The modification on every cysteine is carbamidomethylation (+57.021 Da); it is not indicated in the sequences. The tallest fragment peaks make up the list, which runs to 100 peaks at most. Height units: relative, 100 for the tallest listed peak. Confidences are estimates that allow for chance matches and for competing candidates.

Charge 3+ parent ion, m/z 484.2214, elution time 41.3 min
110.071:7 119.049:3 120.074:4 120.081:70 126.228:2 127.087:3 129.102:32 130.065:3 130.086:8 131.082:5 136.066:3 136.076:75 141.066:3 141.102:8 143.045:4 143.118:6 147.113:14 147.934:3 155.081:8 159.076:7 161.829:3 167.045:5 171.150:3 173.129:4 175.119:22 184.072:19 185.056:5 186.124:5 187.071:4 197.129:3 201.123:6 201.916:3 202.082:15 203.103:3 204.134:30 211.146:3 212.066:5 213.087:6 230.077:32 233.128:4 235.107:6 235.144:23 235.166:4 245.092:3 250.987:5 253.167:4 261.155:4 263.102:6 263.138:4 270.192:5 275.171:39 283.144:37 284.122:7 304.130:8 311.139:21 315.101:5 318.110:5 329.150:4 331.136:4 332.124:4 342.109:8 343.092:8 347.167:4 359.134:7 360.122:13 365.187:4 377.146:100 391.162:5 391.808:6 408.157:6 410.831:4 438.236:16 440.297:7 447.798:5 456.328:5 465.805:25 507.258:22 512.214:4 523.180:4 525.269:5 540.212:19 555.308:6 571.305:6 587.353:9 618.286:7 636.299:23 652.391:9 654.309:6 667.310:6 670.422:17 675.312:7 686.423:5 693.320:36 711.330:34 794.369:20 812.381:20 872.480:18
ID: NDFYVTGESYAGK, 0.99
Mods: none; Chemical formula: C65H91N15O23; Precursor error: +0.8 ppm; Explained intensity: 66%; Protein: Probable serine carboxypeptidase CPVL (CPVL, Q9H3G5)
What each peak is:
- 120.08: F immonium
- 129.10: y1-H2O
- 130.09: y1-NH3
- 131.08: internal-TG-CO
- 136.08: Y immonium
- 141.07: internal-TG-H2O
- 147.11: y1
- 159.08: internal-TG
- 173.13: internal-VT-CO
- 186.12: y2-H2O
- 187.07: internal-GE
- 201.12: internal-VT
- 202.08: a2
- 204.13: y2
- 212.07: b2-H2O
- 230.08: b2
- 235.11: internal-YA
- 263.10: internal-DF
- 263.14: y5 2+
- 275.17: y3
- 283.14: internal-FY-CO
- 311.14: internal-FY
- 347.17: y7-H2O 2+
- 359.13: b3-H2O
- 360.12: b3-NH3
- 377.15: b3
- 438.24: y4
- 507.26: y5-H2O
- 512.21: a4
- 523.18: b4-NH3
- 525.27: y5
- 540.21: b4
- 636.30: y6-H2O
- 654.31: y6
- 693.32: y7-H2O
- 711.33: y7
- 794.37: y8-H2O
- 812.38: y8

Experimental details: Source organism: Homo sapiens. For these spectra the fragmentation method was HCD.